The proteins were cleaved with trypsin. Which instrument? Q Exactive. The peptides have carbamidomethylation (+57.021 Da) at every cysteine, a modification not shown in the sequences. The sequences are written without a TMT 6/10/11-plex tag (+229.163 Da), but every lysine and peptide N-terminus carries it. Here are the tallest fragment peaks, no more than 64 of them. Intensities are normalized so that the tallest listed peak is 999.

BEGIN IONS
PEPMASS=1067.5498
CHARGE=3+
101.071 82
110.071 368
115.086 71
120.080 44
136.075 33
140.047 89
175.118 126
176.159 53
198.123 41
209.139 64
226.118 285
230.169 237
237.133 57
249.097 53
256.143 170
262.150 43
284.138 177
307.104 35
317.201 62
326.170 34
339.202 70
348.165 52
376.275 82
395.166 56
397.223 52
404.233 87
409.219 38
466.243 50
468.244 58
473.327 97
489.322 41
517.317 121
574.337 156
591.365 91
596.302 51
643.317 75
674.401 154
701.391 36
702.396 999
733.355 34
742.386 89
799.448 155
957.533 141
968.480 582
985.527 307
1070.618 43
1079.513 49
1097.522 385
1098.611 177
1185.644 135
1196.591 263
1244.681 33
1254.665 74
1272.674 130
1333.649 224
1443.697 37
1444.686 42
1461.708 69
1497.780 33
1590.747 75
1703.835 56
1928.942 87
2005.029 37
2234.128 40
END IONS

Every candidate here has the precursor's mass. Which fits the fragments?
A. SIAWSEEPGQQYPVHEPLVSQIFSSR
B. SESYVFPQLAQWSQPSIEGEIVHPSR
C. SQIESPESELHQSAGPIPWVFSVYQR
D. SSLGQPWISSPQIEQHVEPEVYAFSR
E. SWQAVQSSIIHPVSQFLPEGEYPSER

Answer D: SSLGQPWISSPQIEQHVEPEVYAFSR. Per candidate, the matched b and y ions number 3 for A, 3 for B, 3 for C, 25 for D and 2 for E.

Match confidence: very strong, 99%
Labelled peaks: 702.396 b5, 968.480 y8, 1097.522 y9, 110.071 Imm-H, 985.527 b7, 226.118 internal QP, 1196.591 y10, 230.169 intact tag, 1333.649 y11, 1098.611 b8, 284.138 internal PW, 256.143 internal PW-CO, 574.337 b4, 799.448 b6, 674.401 a5, 957.533 a7, 1185.644 b9, 1272.674 b10, 175.118 y1, 517.317 b3, 742.386 y6, 404.233 b2, 1928.942 y16, 101.071 Imm-Q, 1590.747 y13, 643.317 y5, 1254.665 b10-H2O, 339.202 internal PQI, 1461.708 y12, 209.139 internal HV-CO, 317.201 b1, 468.244 internal PQIE, 237.133 internal HV, 395.166 internal EQH, 1703.835 y14, 397.223 internal PWI, 596.302 internal PQIEQ, 1079.513 y9-H2O, 120.080 Imm-F, 262.150 y2, 1070.618 a8, 1444.686 y12-NH3, 198.123 internal QP-CO, 489.322 a3, 409.219 y3, 1443.697 y12-H2O, 2005.029 b16, 733.355 internal PQIEQH, 326.170 internal VEP, 1244.681 a10, 1497.780 b12, 136.075 Imm-Y